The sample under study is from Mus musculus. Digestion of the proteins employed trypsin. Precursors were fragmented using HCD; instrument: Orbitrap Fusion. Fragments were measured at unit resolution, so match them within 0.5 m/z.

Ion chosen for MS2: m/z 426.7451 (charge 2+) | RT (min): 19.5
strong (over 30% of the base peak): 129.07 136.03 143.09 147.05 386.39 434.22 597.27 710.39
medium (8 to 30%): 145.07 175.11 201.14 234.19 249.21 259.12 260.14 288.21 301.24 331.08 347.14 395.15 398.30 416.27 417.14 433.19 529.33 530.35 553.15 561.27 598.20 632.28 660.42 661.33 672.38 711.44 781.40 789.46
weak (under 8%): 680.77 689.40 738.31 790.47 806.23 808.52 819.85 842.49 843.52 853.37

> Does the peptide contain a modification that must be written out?
No, none.

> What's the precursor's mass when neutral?
851.476 Da [(m/z − 1.00728) × 2].

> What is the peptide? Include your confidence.
AALYSSIK
Confidence in the match: 99%

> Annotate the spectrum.
129.07 y1-H2O
136.03 Y immonium
143.09 b2
147.05 y1
260.14 y2
347.14 y3
434.22 y4
597.27 y5
598.20 y5 13C
689.40 b7-NH3
710.39 y6
711.44 y6 13C
781.40 y7

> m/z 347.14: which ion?
The ion observed at m/z 347.14 is y3. It represents the last 3 residues (SIK), charge 1+.

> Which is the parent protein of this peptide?
Isoform 2 of PH and SEC7 domain-containing protein 1 (Psd, Q5DTT2-2), residues 66 to 73.

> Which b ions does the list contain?
b2.